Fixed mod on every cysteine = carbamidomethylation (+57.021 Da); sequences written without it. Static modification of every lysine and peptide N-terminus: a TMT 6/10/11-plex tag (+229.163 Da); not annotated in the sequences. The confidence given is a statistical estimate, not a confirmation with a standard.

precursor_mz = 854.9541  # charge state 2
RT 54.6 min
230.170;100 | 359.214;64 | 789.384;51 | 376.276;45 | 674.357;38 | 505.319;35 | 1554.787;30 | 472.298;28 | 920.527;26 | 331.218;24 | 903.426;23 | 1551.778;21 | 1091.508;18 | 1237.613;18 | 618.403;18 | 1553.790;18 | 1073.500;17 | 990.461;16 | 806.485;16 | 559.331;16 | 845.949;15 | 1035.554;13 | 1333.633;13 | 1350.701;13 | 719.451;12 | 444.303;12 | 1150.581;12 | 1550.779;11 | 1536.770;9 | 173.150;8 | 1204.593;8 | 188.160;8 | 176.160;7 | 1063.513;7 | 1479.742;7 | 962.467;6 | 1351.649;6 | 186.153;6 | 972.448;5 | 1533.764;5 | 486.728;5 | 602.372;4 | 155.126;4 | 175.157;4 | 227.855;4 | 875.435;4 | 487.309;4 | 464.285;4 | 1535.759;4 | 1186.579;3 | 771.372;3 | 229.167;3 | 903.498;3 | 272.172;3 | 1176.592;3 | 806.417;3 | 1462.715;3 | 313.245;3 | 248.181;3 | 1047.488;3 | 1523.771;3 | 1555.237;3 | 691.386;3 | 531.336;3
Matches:
1) ELSDDNSTIEK 99%
Calculated mass: 1707.8933 Da; Cleavages seen: 10 of 10; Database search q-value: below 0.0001; Protein's organism: Drosophila melanogaster; Observed mass: 1707.894 Da
Peak labels:
376.276 → y1
505.319 → y2
618.403 → y3
719.451 → y4
806.485 → y5
920.527 → y6
1035.554 → y7
1150.581 → y8
1237.613 → y9
1350.701 → y10
359.214 → b1
472.298 → b2
559.331 → b3
674.357 → b4
789.384 → b5
903.426 → b6
990.461 → b7
1091.508 → b8
1204.593 → b9
1333.633 → b10
487.309 → y2-H2O
903.498 → y6-NH3
771.372 → b5-H2O
972.448 → b7-H2O
1073.500 → b8-H2O
1186.579 → b9-H2O
331.218 → a1
444.303 → a2
531.336 → a3
875.435 → a6
962.467 → a7
1063.513 → a8
1176.592 → a9
845.949 → prec-H2O^2
230.170 → cleaved tag

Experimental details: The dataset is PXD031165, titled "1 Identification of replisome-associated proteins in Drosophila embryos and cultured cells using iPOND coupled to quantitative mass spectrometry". The sample material stems from Drosophila melanogaster. Conditions of this sample: extract: iPOND streptavidin pull-down of EdU-labelled nascent chromatin; multiplexed conditions: EdU pulse and thymidine chase replicates. Enzyme: trypsin. Frag. method: HCD.